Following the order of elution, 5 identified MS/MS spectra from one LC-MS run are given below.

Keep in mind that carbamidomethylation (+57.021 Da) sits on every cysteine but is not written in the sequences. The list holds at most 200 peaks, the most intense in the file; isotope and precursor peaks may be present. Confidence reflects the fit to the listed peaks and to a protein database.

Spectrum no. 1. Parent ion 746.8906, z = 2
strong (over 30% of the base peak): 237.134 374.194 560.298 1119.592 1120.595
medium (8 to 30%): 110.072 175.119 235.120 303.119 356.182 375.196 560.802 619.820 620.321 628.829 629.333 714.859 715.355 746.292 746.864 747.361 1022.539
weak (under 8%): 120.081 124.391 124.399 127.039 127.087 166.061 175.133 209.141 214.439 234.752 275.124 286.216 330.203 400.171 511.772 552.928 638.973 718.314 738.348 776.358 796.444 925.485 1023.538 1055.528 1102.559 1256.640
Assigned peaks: y1 +R = 175.119, y7 = 796.444, y8 +E = 925.485, y9 +P = 1022.539, y9²⁺ = 511.772, y10 +P = 1119.592, y10²⁺ = 560.298, y11 +H = 1256.640, y11²⁺ = 628.829, b2 +VH = 237.134, b3 +H = 374.194, y10-NH3 = 1102.559, y11-H2O²⁺ = 619.820, y11-NH3²⁺ = 620.321, b3-H2O = 356.182, a2 = 209.141, int. HP = 235.120, int. HH = 275.124, Imm-H = 110.072, b3+i = 375.196, y10²⁺+i = 560.802, y11²⁺+i = 629.333, y9+i = 1023.538, y10+i = 1120.595
Likeliest peptide: VHHPPEASVQVHR [0.99]
Mods: none; Calculated mass: 1491.7695 Da; Cleavages seen: 6 of 12; Species: Homo sapiens

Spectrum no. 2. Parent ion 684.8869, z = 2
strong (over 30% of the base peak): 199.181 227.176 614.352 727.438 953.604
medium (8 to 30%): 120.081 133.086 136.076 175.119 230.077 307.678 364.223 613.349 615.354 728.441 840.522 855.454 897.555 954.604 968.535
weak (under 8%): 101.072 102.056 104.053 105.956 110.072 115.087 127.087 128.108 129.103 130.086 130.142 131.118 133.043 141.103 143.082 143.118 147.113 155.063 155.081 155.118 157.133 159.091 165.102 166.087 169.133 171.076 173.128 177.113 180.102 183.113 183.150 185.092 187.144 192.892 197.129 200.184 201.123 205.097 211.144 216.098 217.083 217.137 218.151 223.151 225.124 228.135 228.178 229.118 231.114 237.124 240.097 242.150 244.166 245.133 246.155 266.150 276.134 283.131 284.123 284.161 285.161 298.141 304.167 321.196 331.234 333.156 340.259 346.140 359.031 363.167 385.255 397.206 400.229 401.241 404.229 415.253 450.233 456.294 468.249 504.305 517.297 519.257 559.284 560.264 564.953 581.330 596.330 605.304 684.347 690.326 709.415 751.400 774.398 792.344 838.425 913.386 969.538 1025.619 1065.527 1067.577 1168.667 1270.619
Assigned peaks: y1 +R = 175.119, y3 +PI = 385.255, y5 +PM = 613.349, y7 +QN = 855.454, y8 +I = 968.535, b2 +VT = 201.123, b4 +TV = 401.241, y7-NH3 = 838.425, b2-H2O = 183.113, b3-H2O = 284.161, a2 = 173.128, Imm-Q = 101.072, Imm-M = 104.053, b3-H2O+i = 285.161, y8+i = 969.538
Likeliest peptide: VTTVIQNPMPIR [0.90]
Mods: none; Calculated mass: 1367.7595 Da; Cleavages seen: 6 of 11; Species: Homo sapiens

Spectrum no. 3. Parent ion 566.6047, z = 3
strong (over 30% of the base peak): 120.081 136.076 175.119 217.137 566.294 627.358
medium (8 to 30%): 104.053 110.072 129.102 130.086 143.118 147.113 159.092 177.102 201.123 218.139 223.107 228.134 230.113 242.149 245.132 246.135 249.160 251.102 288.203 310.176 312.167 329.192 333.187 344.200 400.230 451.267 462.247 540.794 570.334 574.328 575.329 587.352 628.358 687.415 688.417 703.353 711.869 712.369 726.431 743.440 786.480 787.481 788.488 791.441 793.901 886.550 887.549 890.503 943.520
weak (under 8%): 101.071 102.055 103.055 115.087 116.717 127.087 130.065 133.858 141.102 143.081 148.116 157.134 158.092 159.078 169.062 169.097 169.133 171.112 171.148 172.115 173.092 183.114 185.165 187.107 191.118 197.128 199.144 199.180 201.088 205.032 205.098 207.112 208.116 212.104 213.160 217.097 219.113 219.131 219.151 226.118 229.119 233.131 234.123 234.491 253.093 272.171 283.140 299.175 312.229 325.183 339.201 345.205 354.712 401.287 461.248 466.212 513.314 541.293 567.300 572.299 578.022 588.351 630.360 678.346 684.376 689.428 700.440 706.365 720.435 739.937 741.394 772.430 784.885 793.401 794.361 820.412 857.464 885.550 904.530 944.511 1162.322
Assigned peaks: y1 +R = 175.119, y3 +PG = 329.192, y4 +A = 400.230, y5 +L = 513.314, y6 +G = 570.334, y7 +G = 627.358, y8 +V = 726.431, y9 +M = 857.464, b2 +SY = 251.102, y1-NH3 = 158.092, y3-NH3 = 312.167, a2 = 223.107, int. APG = 226.118, int. GGL = 228.134, int. GLA = 242.149, int. GLAP = 339.201, Imm-E = 102.055, Imm-M = 104.053, Imm-Y = 136.076, y7+i = 628.358
Likeliest peptide: SYVSSGEMMVGGLAPGR [0.99]
Mods: none; Calculated mass: 1696.7913 Da; Cleavages seen: 9 of 16; Species: Homo sapiens

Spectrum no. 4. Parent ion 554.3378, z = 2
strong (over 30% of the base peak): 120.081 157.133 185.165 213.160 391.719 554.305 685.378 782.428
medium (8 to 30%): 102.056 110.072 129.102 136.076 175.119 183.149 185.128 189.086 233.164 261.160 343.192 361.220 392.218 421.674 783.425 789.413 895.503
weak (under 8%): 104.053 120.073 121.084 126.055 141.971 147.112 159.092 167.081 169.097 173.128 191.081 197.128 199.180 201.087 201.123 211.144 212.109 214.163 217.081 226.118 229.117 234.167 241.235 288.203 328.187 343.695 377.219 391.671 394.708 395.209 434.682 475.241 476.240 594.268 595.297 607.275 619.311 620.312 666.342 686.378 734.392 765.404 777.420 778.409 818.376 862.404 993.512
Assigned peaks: y1 +R = 175.119, y3 +WN = 475.241, y5 +PL = 685.378, y5²⁺ = 343.192, y6 +P = 782.428, y6²⁺ = 391.719, b2 +VL = 213.160, y6-NH3 = 765.404, a2 = 185.165, int. LP-CO = 183.149, int. LP = 211.144, Imm-W = 159.092, b2+i = 214.163, y5²⁺+i = 343.695, y6²⁺+i = 392.218, y5+i = 686.378, y6+i = 783.425
Likeliest peptide: VLLPPLWNR [0.99]
Mods: none; Calculated mass: 1106.6600 Da; Cleavages seen: 5 of 8; Species: Homo sapiens

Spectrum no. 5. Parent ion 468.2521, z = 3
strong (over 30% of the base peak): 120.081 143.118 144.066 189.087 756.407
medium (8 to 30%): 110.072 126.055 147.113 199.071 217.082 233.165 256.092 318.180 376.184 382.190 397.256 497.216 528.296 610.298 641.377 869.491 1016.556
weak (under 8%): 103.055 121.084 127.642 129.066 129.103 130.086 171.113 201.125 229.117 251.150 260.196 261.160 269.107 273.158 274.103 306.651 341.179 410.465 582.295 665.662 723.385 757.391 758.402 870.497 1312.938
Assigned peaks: y1 +K = 147.113, y2 +L = 260.196, y3 +H = 397.256, y4 +M = 528.296, y5 +L = 641.377, y6 +D = 756.407, y7 +L = 869.491, y8 +F = 1016.556, b2 +DT = 217.082, b3 +G = 274.103, y1-H2O = 129.103, y1-NH3 = 130.086, b2-H2O = 199.071, b3-H2O = 256.092, a2 = 189.087, int. GI-CO = 143.118, int. GI = 171.113, int. LD-CO = 201.125, int. LD = 229.117, int. IF-CO = 233.165, int. HL = 251.150, int. IF = 261.160, int. MH = 269.107, int. GIF = 318.180, int. FLD = 376.184, int. LMH = 382.190, int. DLMH = 497.216, Imm-H = 110.072, Imm-F = 120.081, Imm-F+i = 121.084, y7+i = 870.497
Likeliest peptide: DTGIFLDLMHLK [0.99]
Mods: none; Calculated mass: 1401.7326 Da; Cleavages seen: 10 of 11; Species: Homo sapiens

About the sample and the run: The analysed material came from Homo sapiens. Label-free proteomic comparison of the two craniopharyngioma subtypes, adamantinomatous (ACP) and papillary (PCP), using frozen tumor tissue. Six ACP and six PCP tumors were each analysed by single-run LC-MS/MS to find subtype-associated protein changes. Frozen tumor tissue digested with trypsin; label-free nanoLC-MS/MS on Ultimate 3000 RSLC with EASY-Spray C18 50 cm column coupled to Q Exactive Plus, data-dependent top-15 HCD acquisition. The sample: material: tumor tissue; clinical group: papillary craniopharyngioma. The digest was prepared with trypsin. Measured on Q Exactive Plus (HCD).